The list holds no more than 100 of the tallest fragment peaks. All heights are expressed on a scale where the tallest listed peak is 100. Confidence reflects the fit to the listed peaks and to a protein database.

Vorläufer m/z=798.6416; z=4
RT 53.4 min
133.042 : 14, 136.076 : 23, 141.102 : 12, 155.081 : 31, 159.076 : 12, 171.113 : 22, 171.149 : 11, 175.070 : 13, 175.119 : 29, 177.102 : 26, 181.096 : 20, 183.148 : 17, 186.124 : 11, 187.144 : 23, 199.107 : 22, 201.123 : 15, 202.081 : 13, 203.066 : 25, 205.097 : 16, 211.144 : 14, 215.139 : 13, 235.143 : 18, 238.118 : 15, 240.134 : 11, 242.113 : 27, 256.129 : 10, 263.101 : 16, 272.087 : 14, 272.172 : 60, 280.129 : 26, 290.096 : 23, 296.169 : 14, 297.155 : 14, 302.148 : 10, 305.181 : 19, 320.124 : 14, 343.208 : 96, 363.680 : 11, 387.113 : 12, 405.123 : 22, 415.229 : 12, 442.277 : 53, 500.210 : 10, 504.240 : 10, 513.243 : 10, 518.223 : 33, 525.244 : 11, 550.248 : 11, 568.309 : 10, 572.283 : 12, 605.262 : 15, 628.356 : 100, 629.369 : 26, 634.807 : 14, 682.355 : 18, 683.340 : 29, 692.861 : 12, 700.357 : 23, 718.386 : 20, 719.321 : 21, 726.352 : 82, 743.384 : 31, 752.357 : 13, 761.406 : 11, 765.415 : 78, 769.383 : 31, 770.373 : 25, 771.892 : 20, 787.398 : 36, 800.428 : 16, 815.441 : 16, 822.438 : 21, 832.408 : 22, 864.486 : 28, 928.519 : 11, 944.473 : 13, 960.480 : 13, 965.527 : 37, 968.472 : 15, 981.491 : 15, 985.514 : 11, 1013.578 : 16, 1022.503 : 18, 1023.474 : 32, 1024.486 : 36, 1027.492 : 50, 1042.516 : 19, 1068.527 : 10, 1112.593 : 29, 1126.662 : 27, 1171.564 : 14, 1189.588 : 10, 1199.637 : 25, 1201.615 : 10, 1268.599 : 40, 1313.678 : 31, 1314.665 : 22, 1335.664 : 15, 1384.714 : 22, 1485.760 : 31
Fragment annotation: 175.119 = y1; 272.172 = y2; 343.208 = y3; 442.277 = y4; 628.356 = y5; 765.415 = y6; 864.486 = y7; 965.527 = y8; 1112.593 = y9; 1199.637 = y10; 1313.678 = y11; 1384.714 = y12; 692.861 = y12^2; 1485.760 = y13; 743.384 = y13^2; 944.473 = y17^2; 415.229 = b3; 700.357 = b6; 787.398 = b7; 1042.516 = b10; 1189.588 = b11; 296.169 = b2-H2O; 297.155 = b2-NH3; 568.309 = b5-NH3; 682.355 = b6-H2O; 683.340 = b6-NH3; 769.383 = b7-H2O; 770.373 = b7-NH3; 968.472 = b9-NH3; 513.243 = b10-NH3^2; 1171.564 = b11-H2O; 159.076 = internal TG; 171.113 = internal GL; 175.070 = internal SS; 177.102 = internal GF-CO; 181.096 = internal PT-H2O; 187.144 = internal IT-CO; 199.107 = internal PT; 201.123 = internal TV; 202.081 = internal NS; 203.066 = internal DS; 205.097 = internal GF; 215.139 = internal IT; 238.118 = internal PTG-H2O; 256.129 = internal PTG; 263.101 = internal FD; 272.087 = internal DSS-H2O; 290.096 = internal DSS; 320.124 = internal GFD; 405.123 = internal DSSD; 518.223 = internal PTGFD
Proposed peptides: {"(cam)-QKTGLDSPTGFDSSDITANSFTVHWVAPR": "about even, 55%", "QK(cam)TGLDSPTGFDSSDITANSFTVHWVAPR": "less likely, 15%"}

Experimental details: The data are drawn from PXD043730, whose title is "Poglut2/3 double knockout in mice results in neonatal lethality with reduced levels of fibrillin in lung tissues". The sample was taken from Mus musculus. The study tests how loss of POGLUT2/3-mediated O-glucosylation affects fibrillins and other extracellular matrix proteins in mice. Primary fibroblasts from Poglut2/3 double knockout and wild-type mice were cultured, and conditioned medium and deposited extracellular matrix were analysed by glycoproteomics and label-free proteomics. Protease used: trypsin. Fragmentation was carried out by HCD, with Q Exactive as the instrument.